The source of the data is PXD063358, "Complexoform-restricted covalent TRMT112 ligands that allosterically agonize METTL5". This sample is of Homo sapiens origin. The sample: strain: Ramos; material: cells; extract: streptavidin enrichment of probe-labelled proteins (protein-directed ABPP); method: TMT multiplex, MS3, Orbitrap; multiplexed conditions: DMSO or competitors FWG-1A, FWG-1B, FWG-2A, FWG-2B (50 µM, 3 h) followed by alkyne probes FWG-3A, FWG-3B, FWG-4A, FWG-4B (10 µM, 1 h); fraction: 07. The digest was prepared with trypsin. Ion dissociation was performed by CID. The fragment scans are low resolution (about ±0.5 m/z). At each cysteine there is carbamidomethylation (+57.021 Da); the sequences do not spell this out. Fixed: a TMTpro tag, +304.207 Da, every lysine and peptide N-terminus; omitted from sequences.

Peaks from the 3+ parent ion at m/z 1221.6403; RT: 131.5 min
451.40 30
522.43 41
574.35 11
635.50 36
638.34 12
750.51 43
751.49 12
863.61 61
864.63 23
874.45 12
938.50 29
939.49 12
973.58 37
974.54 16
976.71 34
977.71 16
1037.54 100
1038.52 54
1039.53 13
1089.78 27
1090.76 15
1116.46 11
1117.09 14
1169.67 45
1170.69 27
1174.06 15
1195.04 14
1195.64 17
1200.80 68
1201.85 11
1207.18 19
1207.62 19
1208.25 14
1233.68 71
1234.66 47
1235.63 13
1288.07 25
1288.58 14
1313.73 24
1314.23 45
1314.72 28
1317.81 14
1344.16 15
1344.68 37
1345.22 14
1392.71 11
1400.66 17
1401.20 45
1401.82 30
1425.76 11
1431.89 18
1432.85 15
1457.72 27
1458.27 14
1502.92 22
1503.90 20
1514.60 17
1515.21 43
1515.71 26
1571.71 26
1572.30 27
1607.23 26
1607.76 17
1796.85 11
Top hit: M[+15.9949]ADHYVPVPGGPNNNNYANVELILDIAK
Certainty: high
Mods: oxidation on M1 | Precursor mass error: -1.9 ppm | Cleavages seen: 14 of 27 | Taxon: Homo sapiens | Observed mass: 3661.899 Da | Stretches of unproven order: M1-D3, H4-Y5, P7-V8, P9-Y17, V20-E21
Explained peaks: 1037.54 (b6) | 1233.68 (b8) | 1200.80 (y8-H2O) | 863.61 (y5) | 1038.52 (b6 isotope) | 1234.66 (b8 isotope) | 750.51 (y4) | 1515.21 (b25++) | 522.43 (y2) | 635.50 (y3) | 976.71 (y6) | 451.40 (y1) | 938.50 (b5) | 1457.72 (b24++) | 1089.78 (y7) | 1571.71 (b26++) | 1607.23 (b27++) | 1288.07 (b21++) | 1313.73 (y22++) | 864.63 (y5 isotope) | 1502.92 (y11) | 1503.90 (y11 isotope) | 1431.89 (y10) | 1400.66 (b23++) | 977.71 (y6 isotope) | 1432.85 (y10 isotope) | 1090.76 (y7 isotope) | 1344.16 (b22++) | 1317.81 (y9) | 751.49 (y4 isotope) | 638.34 (b3) | 939.49 (b5 isotope) | 1201.85 (y8-H2O isotope) | 1116.46 (b18++ or b7-H2O)